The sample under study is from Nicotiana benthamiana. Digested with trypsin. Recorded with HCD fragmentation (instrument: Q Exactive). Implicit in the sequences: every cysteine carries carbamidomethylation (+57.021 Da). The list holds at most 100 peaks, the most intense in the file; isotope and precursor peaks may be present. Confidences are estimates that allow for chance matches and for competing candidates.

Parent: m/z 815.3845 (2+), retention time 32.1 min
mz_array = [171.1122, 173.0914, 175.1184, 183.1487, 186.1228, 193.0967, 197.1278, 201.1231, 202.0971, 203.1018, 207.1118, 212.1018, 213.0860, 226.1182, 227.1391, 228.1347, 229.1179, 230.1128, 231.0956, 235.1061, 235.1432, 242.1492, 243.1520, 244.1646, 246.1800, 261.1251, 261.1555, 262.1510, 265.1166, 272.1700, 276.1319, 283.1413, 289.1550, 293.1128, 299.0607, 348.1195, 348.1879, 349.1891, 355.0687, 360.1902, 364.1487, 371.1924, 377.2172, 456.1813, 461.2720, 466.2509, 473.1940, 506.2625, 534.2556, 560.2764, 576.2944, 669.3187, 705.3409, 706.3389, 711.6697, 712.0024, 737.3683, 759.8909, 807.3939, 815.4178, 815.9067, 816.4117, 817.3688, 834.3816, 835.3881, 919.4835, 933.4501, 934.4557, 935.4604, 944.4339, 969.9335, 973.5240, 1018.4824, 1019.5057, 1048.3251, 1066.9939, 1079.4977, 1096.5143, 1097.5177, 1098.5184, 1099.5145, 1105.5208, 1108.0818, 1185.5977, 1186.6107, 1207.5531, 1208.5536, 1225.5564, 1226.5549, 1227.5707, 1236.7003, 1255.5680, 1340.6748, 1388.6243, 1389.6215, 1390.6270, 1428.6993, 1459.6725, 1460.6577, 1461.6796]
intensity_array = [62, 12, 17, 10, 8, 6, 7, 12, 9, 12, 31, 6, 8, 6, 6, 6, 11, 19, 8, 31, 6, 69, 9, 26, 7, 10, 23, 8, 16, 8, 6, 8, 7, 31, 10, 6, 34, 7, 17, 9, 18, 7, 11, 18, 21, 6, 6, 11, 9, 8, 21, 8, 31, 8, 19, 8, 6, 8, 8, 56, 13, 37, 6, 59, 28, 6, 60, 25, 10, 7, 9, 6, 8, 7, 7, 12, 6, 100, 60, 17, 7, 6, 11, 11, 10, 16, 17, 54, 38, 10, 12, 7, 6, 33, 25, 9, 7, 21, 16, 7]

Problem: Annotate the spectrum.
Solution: 261.1555 (y2) | 348.1879 (y3) | 461.2720 (y4) | 576.2944 (y5) | 705.3409 (y6) | 834.3816 (y7) | 933.4501 (y8) | 1096.5143 (y9) | 1225.5564 (y10) | 1388.6243 (y11) | 171.1122 (b2) | 242.1492 (b3) | 534.2556 (b5) | 1079.4977 (y9-NH3) | 1207.5531 (y10-H2O) | 506.2625 (a5) | 201.1231 (internal LS) | 207.1118 (internal AY-CO) | 229.1179 (internal VE) | 235.1061 (internal AY) | 265.1166 (internal YE-CO) | 293.1128 (internal YE) | 364.1487 (internal AYE) | 243.1520 (b3 iso1) | 349.1891 (y3 iso1) | 706.3389 (y6 iso1) | 835.3881 (y7 iso1) | 934.4557 (y8 iso1) | 935.4604 (y8 iso2) | 1097.5177 (y9 iso1) | 1098.5184 (y9 iso2) | 1099.5145 (y9 iso3) | 1208.5536 (y10-H2O iso1) | 1226.5549 (y10 iso1) | 1389.6215 (y11 iso1) | 1390.6270 (y11 iso2)

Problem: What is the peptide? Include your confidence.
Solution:
  GIAYEYVEEDLSNK | 99%

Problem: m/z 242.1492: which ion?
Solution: The ion b3 gives the peak at m/z 242.1492; it corresponds to the first 3 residues (GIA), charge 1+.

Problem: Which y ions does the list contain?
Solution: y2, y3, y4, y5, y6, y7, y8, y9, y10 and y11.

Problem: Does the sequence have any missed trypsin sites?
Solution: There are none.